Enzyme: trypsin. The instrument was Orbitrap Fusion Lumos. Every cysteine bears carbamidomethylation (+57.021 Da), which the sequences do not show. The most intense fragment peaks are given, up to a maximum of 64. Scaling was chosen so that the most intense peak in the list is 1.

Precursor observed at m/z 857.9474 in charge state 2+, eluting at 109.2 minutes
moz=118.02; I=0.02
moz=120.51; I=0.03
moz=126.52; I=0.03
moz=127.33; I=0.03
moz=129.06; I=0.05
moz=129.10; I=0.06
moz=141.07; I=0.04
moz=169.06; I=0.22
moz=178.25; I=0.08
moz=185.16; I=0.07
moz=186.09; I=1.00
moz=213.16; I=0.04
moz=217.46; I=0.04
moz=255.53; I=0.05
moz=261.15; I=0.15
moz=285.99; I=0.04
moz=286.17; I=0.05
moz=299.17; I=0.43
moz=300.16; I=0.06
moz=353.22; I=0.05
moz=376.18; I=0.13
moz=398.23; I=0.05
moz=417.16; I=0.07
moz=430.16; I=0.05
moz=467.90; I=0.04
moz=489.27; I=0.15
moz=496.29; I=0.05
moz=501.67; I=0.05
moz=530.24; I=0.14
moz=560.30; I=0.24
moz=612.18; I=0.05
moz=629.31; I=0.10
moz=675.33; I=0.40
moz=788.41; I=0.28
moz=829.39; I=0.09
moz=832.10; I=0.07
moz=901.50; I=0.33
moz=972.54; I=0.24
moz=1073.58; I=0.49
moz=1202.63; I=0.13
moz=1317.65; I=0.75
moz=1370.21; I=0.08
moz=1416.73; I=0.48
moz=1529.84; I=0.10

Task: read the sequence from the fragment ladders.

The precursor at m/z 857.9474 with charge 2+ has a neutral mass of 1713.880 Da.

Reading from the C-terminal end, the y series starts at water plus a proton (19.018):
y2 261.15: +242.13 = a gap (could be E + L/I, or K + N, in either order)
y3 376.18: +115.03 = D
y4 489.27: +113.09 = L/I
y5 560.30: +71.03 = A
y6 675.33: +115.03 = D
y7 788.41: +113.08 = L/I
y8 901.50: +113.09 = L/I
y9 972.54: +71.04 = A
y10 1073.58: +101.04 = T
y11 1202.63: +129.05 = E
y12 1317.65: +115.02 = D
y13 1416.73: +99.08 = V
Whole peptide (MH+) minus the last y ion: 298.16 = a gap (residues unknown)

We read the b series from the N-terminus, starting from a proton (1.007):
b2 186.09: +185.08 = a gap (could be A + N, or G + Q, in either order)
b3 299.17: +113.08 = L/I

Putting the steps together: [185.08]LVDETALLDALD[242.13]. This is not a full sequence. L is written for L/I.

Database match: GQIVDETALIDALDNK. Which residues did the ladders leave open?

GQ accounts for the 185.08 gap (calc. 185.080).
NK accounts for the 242.13 gap (calc. 242.138).
Whole peptide: calculated 1713.878 Da, measured 1713.880.

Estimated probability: 99%
Fragment matches: 261.15 = y(2); 376.18 = y(3); 489.27 = y(4); 560.30 = y(5); 675.33 = y(6); 788.41 = y(7); 901.50 = y(8); 972.54 = y(9); 1073.58 = y(10); 1202.63 = y(11); 1317.65 = y(12); 1416.73 = y(13); 186.09 = b(2); 299.17 = b(3); 129.10 = y(1)-18; 169.06 = b(2)-17; 185.16 = internal IV-28; 213.16 = internal IV; 286.17 = internal TAL; 300.16 = internal IDA; 417.16 = internal DETA